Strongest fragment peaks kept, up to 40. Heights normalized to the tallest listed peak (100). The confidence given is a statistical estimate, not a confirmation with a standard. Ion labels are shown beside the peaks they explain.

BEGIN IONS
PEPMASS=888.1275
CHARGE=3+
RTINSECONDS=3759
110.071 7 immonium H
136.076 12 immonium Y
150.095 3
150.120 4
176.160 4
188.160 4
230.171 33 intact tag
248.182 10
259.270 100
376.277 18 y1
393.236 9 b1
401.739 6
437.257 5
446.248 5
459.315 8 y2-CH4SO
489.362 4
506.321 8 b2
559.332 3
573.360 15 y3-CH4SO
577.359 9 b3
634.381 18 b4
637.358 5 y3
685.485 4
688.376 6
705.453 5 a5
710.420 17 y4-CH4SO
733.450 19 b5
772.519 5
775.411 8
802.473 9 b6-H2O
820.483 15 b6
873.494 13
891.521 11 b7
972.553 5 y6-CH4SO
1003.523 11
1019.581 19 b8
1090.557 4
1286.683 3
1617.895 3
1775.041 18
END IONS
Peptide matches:
  (tmt)-YLAGVSAQYESEVVYHNM(ox)K(tmt) [99%]
Molecular formula: C114[13C]8H186N26[15N]2O36S | Bonds covered: 10 of 18 | Protein match: Iron-sulfur cluster assembly protein SufB (sufB, O32162)

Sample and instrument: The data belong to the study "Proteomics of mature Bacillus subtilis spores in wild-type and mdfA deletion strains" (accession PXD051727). Species of origin: Bacillus subtilis PY79. Sample conditions: strain: PY79; material: mature spores; extract: high pH reversed-phase peptide fraction; fraction: 4. Protease: trypsin. Analysis was carried out on Orbitrap Fusion.